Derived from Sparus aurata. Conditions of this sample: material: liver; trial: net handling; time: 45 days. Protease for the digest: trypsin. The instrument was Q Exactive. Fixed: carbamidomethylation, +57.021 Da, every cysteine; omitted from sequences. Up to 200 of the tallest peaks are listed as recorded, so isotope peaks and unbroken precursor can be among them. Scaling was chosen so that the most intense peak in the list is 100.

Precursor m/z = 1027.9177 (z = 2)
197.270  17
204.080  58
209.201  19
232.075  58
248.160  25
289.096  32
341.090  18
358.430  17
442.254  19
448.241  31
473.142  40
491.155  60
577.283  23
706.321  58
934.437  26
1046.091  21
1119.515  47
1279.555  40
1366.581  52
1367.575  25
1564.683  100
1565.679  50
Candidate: CAGSDPTSCGQEVEEAETK
Match probability: 0.99
Not ruled out: none in contention
Mods: only the fixed ones
Monoisotopic mass: 2053.8205 Da
Precursor mass error: +0.2 ppm
Share of listed intensity explained: 87%
Backbone bonds with an ion: 11 of 18
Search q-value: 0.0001
Source protein: Biotinidase (BTD, A0A671TH32)
Species: Sparus aurata
Precursor neutral mass: 2053.821 Da
Fragment assignments:
y(2)+ 248.160
y(4)+ 448.241
y(5)+ 577.283
y(6)+ 706.321
y(8)+ 934.437
y(10)+ 1119.515
y(11)+ 1279.555
y(12)+ 1366.581
y(14)+ 1564.683
b(2)+ 232.075
b(3)+ 289.096
b(5)+ 491.155
b(5)-H2O+ 473.142
a(2)+ 204.080
y(12)+ isotope 1367.575
y(14)+ isotope 1565.679